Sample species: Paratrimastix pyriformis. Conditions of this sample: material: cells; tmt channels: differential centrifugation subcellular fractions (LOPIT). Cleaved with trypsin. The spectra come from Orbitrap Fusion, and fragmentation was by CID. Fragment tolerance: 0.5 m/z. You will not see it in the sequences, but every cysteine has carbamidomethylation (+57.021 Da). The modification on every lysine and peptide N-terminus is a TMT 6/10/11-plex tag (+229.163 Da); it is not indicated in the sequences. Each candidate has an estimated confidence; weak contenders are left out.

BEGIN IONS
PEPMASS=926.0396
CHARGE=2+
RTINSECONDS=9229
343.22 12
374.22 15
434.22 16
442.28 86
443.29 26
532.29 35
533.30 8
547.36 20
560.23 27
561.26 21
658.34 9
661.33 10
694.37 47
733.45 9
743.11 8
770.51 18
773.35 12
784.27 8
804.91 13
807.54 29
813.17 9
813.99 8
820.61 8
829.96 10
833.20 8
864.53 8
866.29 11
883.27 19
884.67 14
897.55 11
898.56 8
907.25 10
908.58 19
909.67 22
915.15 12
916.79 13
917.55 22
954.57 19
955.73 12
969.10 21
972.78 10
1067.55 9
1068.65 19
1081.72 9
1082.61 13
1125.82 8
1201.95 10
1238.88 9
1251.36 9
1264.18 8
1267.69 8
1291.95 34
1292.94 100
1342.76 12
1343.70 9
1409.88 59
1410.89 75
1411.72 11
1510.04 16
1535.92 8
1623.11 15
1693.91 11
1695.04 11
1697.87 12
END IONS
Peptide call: SGWPILALGLGDVPAR
Confidence: 0.99
Mods: only the fixed ones; Formula: C83[13C]4H140N21[15N]O22; Calculated monoisotopic mass: 1850.0617 Da; Precursor error: +1.6 ppm; Intensity explained: 32%; Backbone bonds with an ion: 7 of 15; From protein: Uncharacterized protein (PAPYR_8391, A0ABQ8UEX9); Location: 505-520; Precursor neutral mass: 1850.065 Da; Residues whose order the peaks leave open: S1-G2, P4-I5, L6-A7, G9-D12, P14-R16
Peaks accounted for: 343.22 -> y3 | 442.28 -> y4 | 784.27 -> y8 | 897.55 -> y9 | 1081.72 -> y11 | 1291.95 -> y13 | 374.22 -> b2 | 560.23 -> b3 | 770.51 -> b5 | 954.57 -> b7 | 1067.55 -> b8 | 1409.88 -> b12 | 532.29 -> a3 | 443.29 -> y4 isotope | 955.73 -> b7 isotope